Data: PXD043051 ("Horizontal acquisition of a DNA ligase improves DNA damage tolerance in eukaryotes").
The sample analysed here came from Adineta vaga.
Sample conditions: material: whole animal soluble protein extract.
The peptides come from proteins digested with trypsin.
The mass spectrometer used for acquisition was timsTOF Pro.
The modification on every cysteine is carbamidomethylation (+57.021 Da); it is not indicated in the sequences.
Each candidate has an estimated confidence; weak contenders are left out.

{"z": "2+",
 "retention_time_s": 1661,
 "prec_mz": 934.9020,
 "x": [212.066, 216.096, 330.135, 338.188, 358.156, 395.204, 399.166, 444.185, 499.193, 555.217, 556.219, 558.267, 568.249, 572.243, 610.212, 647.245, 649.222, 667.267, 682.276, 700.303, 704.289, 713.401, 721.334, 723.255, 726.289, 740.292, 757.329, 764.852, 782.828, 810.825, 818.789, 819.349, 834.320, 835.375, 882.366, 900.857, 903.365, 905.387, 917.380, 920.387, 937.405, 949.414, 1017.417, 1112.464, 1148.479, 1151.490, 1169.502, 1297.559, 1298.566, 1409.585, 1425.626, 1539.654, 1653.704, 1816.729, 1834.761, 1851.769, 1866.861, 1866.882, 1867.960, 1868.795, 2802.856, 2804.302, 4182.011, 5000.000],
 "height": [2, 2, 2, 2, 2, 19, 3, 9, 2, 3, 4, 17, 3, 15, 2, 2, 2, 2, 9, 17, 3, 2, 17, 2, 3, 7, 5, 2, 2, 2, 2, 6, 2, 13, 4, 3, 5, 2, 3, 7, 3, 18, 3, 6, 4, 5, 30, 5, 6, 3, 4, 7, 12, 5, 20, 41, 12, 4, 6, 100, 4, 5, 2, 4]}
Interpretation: TNNNQQGYNNYYGYR
P(correct): 99%
Mods: none
Calculated monoisotopic mass: 1867.7874 Da
Intensity explained: 65%
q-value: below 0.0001
Explained peaks:
* 216.096 = b2+
* 330.135 = b3+
* 338.188 = y2+
* 395.204 = y3+
* 444.185 = b4+
* 555.217 = b5-NH3+
* 558.267 = y4+
* 572.243 = b5+
* 700.303 = b6+
* 721.334 = y5+
* 740.292 = b7-NH3+
* 757.329 = b7+
* 835.375 = y6+
* 903.365 = b8-NH3+
* 920.387 = b8+
* 949.414 = y7+
* 1017.417 = b9-NH3+
* 1112.464 = y8+
* 1148.479 = b10+
* 1169.502 = y9+
* 1297.559 = y10+
* 1298.566 = y10+ isotope
* 1425.626 = y11+
* 1539.654 = y12+
* 1653.704 = y13+
* 1868.795 = parent+